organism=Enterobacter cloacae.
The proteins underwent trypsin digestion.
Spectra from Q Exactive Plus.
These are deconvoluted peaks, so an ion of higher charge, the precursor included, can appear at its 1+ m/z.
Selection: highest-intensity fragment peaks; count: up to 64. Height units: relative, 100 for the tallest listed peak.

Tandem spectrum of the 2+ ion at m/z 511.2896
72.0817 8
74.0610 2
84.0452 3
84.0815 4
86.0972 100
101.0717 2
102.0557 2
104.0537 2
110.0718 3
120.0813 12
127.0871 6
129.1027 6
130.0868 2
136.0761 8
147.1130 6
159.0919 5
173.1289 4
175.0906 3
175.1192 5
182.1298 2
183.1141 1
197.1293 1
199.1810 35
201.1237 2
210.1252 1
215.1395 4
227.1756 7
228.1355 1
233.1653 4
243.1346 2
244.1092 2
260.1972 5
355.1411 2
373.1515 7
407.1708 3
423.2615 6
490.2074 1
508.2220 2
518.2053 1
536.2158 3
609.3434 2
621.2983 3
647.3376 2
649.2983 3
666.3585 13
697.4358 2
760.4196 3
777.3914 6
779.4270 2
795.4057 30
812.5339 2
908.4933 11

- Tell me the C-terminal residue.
  Lysine, i.e. K.

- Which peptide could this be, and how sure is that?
  * IIEGWYLK (confidence 0.99)

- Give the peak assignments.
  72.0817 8 unknown
74.0610 2 unknown
84.0452 3 Imm-E-H2O
84.0815 4 Imm-K-NH3
86.0972 100 Imm-L/I
101.0717 2 unknown
102.0557 2 Imm-E
104.0537 2 unknown
110.0718 3 unknown
120.0813 12 unknown
127.0871 6 unknown
129.1027 6 y1-H2O
130.0868 2 y1-NH3
136.0761 8 Imm-Y
147.1130 6 y1
159.0919 5 Imm-W
173.1289 4 unknown
175.0906 3 unknown
175.1192 5 unknown
182.1298 2 unknown
183.1141 1 unknown
197.1293 1 unknown
199.1810 35 a2
201.1237 2 unknown
210.1252 1 unknown
215.1395 4 internal IE-CO
227.1756 7 b2
228.1355 1 unknown
233.1653 4 unknown
243.1346 2 internal IE
244.1092 2 internal GW
260.1972 5 y2
355.1411 2 internal EGW-H2O
373.1515 7 internal EGW
407.1708 3 internal GWY
423.2615 6 y3
490.2074 1 unknown
508.2220 2 unknown
518.2053 1 unknown
536.2158 3 internal EGWY
609.3434 2 y4
621.2983 3 unknown
647.3376 2 unknown
649.2983 3 unknown
666.3585 13 y5
697.4358 2 unknown
760.4196 3 unknown
777.3914 6 y6-H2O
779.4270 2 unknown
795.4057 30 y6
812.5339 2 unknown
908.4933 11 y7

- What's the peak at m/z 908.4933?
  At m/z 908.4933 the ion is y7, which denotes the last 7 residues (IEGWYLK), charge 1+.

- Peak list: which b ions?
  b2.

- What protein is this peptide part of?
  NH(3)-dependent NAD(+) synthetase (nadE, A0A7H8ULC2), residues 250 to 257.